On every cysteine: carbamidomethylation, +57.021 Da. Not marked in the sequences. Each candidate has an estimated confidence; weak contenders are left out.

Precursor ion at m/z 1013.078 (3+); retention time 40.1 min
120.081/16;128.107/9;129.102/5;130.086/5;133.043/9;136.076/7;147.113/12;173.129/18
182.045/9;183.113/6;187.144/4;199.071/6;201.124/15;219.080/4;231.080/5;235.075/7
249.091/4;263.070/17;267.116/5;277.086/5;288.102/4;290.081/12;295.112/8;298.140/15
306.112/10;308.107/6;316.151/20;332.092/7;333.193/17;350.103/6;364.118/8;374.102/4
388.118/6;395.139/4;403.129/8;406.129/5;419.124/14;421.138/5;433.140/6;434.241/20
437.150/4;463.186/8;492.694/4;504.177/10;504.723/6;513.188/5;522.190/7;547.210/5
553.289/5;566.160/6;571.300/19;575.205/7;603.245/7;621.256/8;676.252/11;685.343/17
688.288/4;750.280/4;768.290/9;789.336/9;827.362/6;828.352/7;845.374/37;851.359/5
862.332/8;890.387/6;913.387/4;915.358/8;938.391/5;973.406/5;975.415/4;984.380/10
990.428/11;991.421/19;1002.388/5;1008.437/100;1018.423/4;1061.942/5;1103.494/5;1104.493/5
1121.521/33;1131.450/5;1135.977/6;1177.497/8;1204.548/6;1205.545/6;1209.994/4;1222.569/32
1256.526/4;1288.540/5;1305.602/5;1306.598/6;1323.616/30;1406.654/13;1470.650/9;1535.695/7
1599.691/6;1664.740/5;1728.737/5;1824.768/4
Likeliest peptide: VTDMSSM[Oxidation]FSFCEEM[Oxidation]TTIYCNHTWK, more likely than not or VTDM[Oxidation]SSMFSFCEEM[Oxidation]TTIYCNHTWK, less likely
Localization is not certain.
Ions assigned (first sequence): 1008.437: y7, 845.374: y6, 1121.521: y8, 1222.569: y9, 1323.616: y10, 316.151: b3, 434.241: y3, 571.300: y4, 173.129: a2, 685.343: y5, 333.193: y2, 120.081: F immonium, 298.140: b3-H2O, 201.124: b2, 419.124: int CEE, 1406.654: y11-CH4SO, 147.113: y1, 290.081: int CE, 990.428: y7-H2O, 306.112: int MSS, 984.380: b9-H2O, 1470.650: y11, 768.290: b7, 133.043: C(cam) immonium, 915.358: b8, 621.256: b6, 295.112: int M[Oxidation]F, 1535.695: y12-CH4SO, 828.352: y6-NH3, 603.245: b6-H2O, 235.075: int SM[Oxidation], 575.205: int YCNH, 136.076: Y immonium, 308.107: int FC, 1306.598: y10-NH3, 1599.691: y12, 388.118: int EEM[Oxidation]-H2O, 1205.545: y9-NH3, 1204.548: y9-H2O, 504.723: y7^2+, 827.362: y6-H2O, 566.160: int CEEM[Oxidation], 183.113: b2-H2O, 513.188: int CNHT, 851.359: b8-CH4SO, 1104.493: y8-NH3, 1305.602: y10-H2O, 406.129: int EEM[Oxidation], 553.289: y4-H2O, 938.391: b9-CH4SO, 1664.740: y13-CH4SO, 1728.737: y13, 421.138: int DMSS, 1061.942: y16^2+, 267.116: int M[Oxidation]F-CO, 1002.388: b9, 277.086: int EM[Oxidation], 130.086: y1-NH3, 231.080: int M[Oxidation]T-H2O, 129.102: y1-H2O, 1131.450: b10-H2O, 219.080: int MS, 288.102: int MSS-H2O, 395.139: int SFC, 750.280: b7-H2O, 1824.768: y14-CH4SO, 249.091: int M[Oxidation]T, 437.150: int FCE, 1018.423: y15^2+

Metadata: Sample origin: Prevotella intermedia ATCC 25611 = DSM 20706. Proteins were proteolysed with trypsin. The mass spectrometer used for acquisition was Orbitrap Fusion Lumos.